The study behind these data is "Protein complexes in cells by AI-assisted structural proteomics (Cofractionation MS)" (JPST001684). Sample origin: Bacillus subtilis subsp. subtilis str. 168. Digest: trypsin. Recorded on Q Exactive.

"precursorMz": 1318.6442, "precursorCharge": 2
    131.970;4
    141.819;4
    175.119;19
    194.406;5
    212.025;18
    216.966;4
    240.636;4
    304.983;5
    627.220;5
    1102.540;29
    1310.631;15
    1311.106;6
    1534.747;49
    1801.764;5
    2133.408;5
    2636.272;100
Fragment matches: 175.12 [y1 +R], 1534.75 [y14], 1102.54 [b10], 2636.27 [precursor]
Possible identities:
* GFGILNHTFDSYQPMQAGQVGGRR | low, 60%
* none of these | low, 40%
Precursor neutral mass: 2635.274 Da